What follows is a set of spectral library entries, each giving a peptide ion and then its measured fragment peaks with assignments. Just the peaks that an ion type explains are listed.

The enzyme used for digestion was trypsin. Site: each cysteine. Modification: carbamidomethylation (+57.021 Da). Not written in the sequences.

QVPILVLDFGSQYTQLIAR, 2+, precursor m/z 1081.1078
175.118 30.9 = y1
183.149 65.3 = int(PI-CO)
200.139 51.1 = a2
210.123 32.6 = b2-H2O
211.144 56.9 = int(PI)
228.134 36.4 = b2
246.155 13.3 = y2
324.227 89.0 = int(PIL)
328.186 27.0 = int(VLD)
359.239 10.1 = y3
421.243 43.8 = b4-NH3
423.296 64.6 = int(VPIL)
534.329 31.5 = b5-NH3
536.378 13.0 = int(PILVL)
551.353 16.1 = b5
650.420 13.2 = b6
651.407 28.3 = int(PILVLD)
701.425 12.4 = y6
864.491 25.4 = y7
992.549 13.1 = y8
1136.605 61.2 = y10
1283.672 69.4 = y11
1398.698 100.0 = y12
1511.782 98.0 = y13
1610.849 53.4 = y14
1723.932 26.4 = y15
1934.064 32.7 = y17
Conf.: almost certain

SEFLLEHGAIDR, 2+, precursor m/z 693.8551
110.071 29.8 = immonium H
120.081 61.0 = immonium F
175.119 73.7 = y1
189.087 26.8 = a2
217.081 71.4 = b2
242.149 16.7 = int(GAI)
334.677 23.2 = y6++
364.149 100.0 = b3
455.740 18.4 = y8++
477.234 30.1 = b4
512.282 21.4 = y9++
531.287 54.6 = y5
585.816 24.8 = y10++
668.346 96.7 = y6
797.388 84.5 = y7
910.472 87.0 = y8
1023.557 22.6 = y9
1170.624 23.4 = y10
Conf.: almost certain

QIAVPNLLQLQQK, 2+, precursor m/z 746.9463
129.102 7.9 = y1-H2O
197.128 15.0 = int(VP)
212.102 7.6 = int(PN)
214.155 36.5 = a2
242.149 24.1 = b2
268.165 10.3 = int(AVP)
295.176 25.9 = b3-H2O
296.160 17.1 = b3-NH3
313.186 41.9 = b3
325.187 10.1 = int(PNL)
394.244 16.9 = b4-H2O
516.313 13.2 = y4
541.321 8.9 = y9++
566.329 9.7 = int(PNLLQ)
644.370 12.0 = y5
679.412 8.0 = int(PNLLQL)
757.454 10.8 = y6
1064.606 8.7 = y9-NH3
1081.634 100.0 = y9
1180.705 7.6 = y10
1251.740 15.3 = y11
Conf.: almost certain